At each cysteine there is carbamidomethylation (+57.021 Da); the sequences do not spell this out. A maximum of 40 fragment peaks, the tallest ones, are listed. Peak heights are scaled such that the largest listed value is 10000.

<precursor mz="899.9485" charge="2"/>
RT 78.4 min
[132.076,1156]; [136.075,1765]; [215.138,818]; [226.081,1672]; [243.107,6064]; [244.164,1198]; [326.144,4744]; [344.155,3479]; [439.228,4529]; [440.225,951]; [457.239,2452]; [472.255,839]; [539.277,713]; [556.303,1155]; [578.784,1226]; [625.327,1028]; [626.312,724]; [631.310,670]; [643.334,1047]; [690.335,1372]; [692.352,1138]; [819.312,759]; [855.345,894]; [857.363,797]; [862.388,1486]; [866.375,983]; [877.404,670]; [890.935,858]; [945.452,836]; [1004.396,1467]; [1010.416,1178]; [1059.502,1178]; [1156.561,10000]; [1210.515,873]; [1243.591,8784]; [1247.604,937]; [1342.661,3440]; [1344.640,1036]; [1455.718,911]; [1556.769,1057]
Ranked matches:
- NQTLVSPPSSQTSPMPK 0.99
Cleavages seen: 8 of 16
From protein: Teashirt homolog 3 (TSHZ3, Q63HK5)
Residues: 588-604
Organism: Homo sapiens
Neutral mass: 1797.882 Da
Order not shown by the fragments: N1-Q2, P8-S13, P14-M15, P16-K17
Fragment matches:
ion	m/z
y2	244.164
y4	472.255
y10	1059.502
y11	1156.561
y11++	578.784
y12	1243.591
y13	1342.661
y15	1556.769
b2	243.107
b3	344.155
b4	457.239
b5	556.303
b6	643.334
b2-NH3	226.081
b3-H2O	326.144
b4-H2O	439.228
b5-NH3	539.277
b6-H2O	625.327
b6-NH3	626.312
precursor-H2O++	890.935
int. TL	215.138

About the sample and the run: Sample from Homo sapiens. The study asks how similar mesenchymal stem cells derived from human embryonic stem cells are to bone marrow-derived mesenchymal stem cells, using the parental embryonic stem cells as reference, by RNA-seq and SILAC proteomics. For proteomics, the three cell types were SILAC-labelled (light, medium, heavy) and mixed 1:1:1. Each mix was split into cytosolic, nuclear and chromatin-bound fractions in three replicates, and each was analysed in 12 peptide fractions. Conditions of this sample: material: cultured cells; method: SILAC triplex (light, medium, heavy), Q Exactive HCD DDA; mixed cell types: embryonic stem cells, embryonic stem cell-derived MSC, bone marrow-derived MSC; extract: nuclear protein fraction; fraction: 11. The protease here was trypsin. Fragmentation = HCD.